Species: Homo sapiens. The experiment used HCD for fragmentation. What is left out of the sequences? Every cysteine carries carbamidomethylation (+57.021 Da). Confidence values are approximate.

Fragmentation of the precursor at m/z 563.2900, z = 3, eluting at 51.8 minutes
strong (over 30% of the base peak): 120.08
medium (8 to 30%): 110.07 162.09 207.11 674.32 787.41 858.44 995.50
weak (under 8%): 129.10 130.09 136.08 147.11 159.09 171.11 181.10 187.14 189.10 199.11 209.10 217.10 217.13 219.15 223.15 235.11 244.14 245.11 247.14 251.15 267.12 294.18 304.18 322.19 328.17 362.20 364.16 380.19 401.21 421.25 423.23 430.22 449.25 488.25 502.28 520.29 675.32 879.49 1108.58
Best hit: FSFPTIHAIWSRPE
Conf.: 0.99
PTMs: none | Monoisotopic mass: 1686.8518 Da | Mass error: -2.2 ppm | Explained intensity: 82% | Protein's organism: Homo sapiens | Neutral mass: 1686.848 Da | Stretches of unproven order: F1-S2, F3-T5, P13-E14
Ions assigned:
245.11 y2 +PE
401.21 y3 +R
488.25 y4 +S
674.32 y5 +W
787.41 y6 +I
858.44 y7 +A
995.50 y8 +H
1108.58 y9 +I
235.11 b2 +FS
217.10 b2-H2O
364.16 b3-H2O
207.11 a2
171.11 internal-PT-CO
181.10 internal-PT-H2O
199.11 internal-PT
209.10 internal-HA
223.15 internal-IH-CO
244.14 internal-SR
251.15 internal-IH
322.19 internal-IHA
423.23 internal-TIHA
430.22 internal-WSR
449.25 internal-PTIH
520.29 internal-PTIHA
110.07 H immonium
120.08 F immonium
159.09 W immonium